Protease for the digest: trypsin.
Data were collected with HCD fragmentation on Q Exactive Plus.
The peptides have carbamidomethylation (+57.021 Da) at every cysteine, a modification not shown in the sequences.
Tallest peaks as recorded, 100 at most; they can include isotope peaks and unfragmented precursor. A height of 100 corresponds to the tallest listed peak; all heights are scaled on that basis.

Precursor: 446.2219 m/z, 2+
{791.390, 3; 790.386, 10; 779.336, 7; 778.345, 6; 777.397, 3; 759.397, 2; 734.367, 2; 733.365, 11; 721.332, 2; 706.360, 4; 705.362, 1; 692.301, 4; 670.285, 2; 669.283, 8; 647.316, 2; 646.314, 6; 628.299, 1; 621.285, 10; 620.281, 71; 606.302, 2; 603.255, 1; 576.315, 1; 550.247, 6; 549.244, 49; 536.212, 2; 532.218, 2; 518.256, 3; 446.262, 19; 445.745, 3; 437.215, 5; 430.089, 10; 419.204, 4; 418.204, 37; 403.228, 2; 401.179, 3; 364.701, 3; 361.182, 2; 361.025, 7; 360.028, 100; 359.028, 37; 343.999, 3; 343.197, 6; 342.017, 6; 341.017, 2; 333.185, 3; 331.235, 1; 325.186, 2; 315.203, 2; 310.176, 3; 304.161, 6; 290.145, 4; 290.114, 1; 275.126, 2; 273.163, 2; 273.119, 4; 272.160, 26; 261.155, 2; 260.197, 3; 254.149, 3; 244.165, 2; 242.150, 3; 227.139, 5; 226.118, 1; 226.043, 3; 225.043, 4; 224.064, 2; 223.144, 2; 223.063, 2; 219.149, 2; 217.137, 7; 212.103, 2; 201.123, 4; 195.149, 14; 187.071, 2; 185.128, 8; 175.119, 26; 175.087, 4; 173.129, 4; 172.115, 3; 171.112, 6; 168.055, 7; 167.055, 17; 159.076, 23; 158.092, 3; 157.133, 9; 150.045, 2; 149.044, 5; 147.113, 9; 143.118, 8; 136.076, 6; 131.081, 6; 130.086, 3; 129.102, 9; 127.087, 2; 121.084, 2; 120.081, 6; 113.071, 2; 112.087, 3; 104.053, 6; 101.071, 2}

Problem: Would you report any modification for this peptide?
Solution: No modifications to list.

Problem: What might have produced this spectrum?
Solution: TGLAMGADR
Confidence in the match: 99%
Other possibilities: none found

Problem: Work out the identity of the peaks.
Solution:
| m/z | ion |
|---|---|
| 620.28 | y6 |
| 549.24 | y5 |
| 418.20 | y4 |
| 272.16 | b3 |
| 175.12 | y1 |
| 159.08 | b2 |
| 733.37 | y7 |
| 621.29 | y6 13C |
| 790.39 | y8 |
| 157.13 | int(LA-CO) |
| 143.12 | int(GL-CO) |
| 185.13 | int(LA) |
| 104.05 | immonium M |
| 343.20 | b4 |
| 171.11 | int(GL) |
| 550.25 | y5 13C |
| 131.08 | a2 |
| 437.22 | precursor-H2O^2+ |
| 419.20 | y4 13C |
| 273.12 | y2-NH3 |
| 290.15 | y2 |
| 254.15 | b3-H2O |
| 791.39 | y8 13C |
| 242.15 | int(GLA) |
| 158.09 | y1-NH3 |
| 401.18 | y4-NH3 |
| 112.09 | immonium R-NH3 |
| 244.17 | a3 |
| 325.19 | b4-H2O |
| 273.16 | b3 13C |
| 361.18 | y3 |
| 275.13 | y5^2+ |
| 187.07 | int(AD) |
| 734.37 | y7 13C |
| 532.22 | y5-NH3 |
| 315.20 | a4 |
| 603.26 | y6-NH3 |

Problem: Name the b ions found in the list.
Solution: b2, b3 and b4.